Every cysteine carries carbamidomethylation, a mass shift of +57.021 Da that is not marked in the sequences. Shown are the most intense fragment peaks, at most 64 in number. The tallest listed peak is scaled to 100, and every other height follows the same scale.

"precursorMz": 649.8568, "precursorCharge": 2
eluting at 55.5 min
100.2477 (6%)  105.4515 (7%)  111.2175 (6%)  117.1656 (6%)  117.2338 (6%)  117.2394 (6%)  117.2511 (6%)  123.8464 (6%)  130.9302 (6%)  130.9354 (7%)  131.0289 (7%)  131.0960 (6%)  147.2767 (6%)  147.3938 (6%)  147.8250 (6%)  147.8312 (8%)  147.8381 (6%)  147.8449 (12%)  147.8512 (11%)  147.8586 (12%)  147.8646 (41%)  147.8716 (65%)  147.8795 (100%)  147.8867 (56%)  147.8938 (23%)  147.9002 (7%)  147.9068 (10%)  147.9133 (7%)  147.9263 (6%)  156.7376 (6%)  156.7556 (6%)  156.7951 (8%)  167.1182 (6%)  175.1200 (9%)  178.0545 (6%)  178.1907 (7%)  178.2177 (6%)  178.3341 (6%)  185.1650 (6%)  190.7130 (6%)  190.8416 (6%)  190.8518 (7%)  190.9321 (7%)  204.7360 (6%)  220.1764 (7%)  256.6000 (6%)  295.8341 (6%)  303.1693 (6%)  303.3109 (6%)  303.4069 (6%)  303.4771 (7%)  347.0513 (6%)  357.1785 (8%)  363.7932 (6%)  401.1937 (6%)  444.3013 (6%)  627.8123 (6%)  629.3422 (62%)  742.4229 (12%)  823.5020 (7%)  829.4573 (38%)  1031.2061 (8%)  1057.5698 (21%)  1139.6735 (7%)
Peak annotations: 175.12 is y1, 357.18 is b4, 629.34 is y6, 742.42 is y7, 829.46 is y8, 1057.57 is y10
Suggested sequence: AGLDLSLPQTGAR (99%)
Calculated monoisotopic mass: 1297.6990 Da; Mass error: +0.0 ppm; Share of listed intensity explained: 19%; Bond coverage: 6 of 12; From protein: Radical SAM domain protein (DVUA0097, Q72WJ2); Protein positions: 365-377; Organism: Nitratidesulfovibrio vulgaris; Observed mass: 1297.699 Da

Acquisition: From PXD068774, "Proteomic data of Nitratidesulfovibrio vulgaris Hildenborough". The sample comes from Nitratidesulfovibrio vulgaris str. Hildenborough. The sample: strain: Hildenborough DSM 644; material: whole cell pellet; treatment: no sulfamethoxazole; dose: 0 µM; medium: hydrogen, acetate, sulfate; time: day 31, late stationary phase; extract: tryptic digest of crude extract. The digestion used trypsin. The mass spectrometer used was Orbitrap Fusion, with HCD as the fragmentation method.